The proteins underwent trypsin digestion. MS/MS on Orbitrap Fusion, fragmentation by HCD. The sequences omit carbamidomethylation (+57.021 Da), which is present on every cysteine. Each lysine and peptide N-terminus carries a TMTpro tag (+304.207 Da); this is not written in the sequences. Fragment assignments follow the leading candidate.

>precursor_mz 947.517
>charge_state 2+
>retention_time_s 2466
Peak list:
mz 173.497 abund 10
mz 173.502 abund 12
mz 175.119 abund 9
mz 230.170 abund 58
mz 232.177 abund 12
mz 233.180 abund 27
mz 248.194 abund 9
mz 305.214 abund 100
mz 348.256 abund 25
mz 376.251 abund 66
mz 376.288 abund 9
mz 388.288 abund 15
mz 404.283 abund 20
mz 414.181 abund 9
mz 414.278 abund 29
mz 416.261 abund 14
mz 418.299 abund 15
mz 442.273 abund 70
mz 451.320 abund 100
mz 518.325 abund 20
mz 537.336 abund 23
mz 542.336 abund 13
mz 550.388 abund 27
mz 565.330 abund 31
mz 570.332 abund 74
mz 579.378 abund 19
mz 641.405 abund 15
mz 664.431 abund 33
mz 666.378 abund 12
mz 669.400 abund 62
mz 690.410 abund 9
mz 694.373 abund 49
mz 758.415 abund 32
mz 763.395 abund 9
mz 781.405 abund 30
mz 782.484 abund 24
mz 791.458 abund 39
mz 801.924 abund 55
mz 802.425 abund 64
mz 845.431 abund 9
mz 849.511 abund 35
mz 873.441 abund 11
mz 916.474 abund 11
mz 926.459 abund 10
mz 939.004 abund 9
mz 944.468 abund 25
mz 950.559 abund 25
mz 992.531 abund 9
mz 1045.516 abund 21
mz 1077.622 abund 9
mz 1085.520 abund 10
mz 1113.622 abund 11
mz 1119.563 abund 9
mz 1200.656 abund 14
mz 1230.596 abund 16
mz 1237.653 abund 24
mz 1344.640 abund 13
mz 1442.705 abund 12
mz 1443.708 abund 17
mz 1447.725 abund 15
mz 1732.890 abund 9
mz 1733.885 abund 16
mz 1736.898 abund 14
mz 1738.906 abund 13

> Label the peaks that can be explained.
451.320 y1, 550.388 y2, 664.431 y3, 849.511 y5, 950.559 y6, 1113.622 y7, 1200.656 y8, 565.330 b2, 694.373 b3, 781.405 b4, 944.468 b5, 1045.516 b6, 1230.596 b8, 1344.640 b9, 1443.708 b10, 763.395 b4-H2O, 926.459 b5-H2O, 537.336 a2, 666.378 a3, 916.474 a5, 939.004 prec-NH3^2+, 305.214 intact tag

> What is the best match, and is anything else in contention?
{"PYESYTGQNVK": "90%", "APGCVLSNPDQK": "5%"}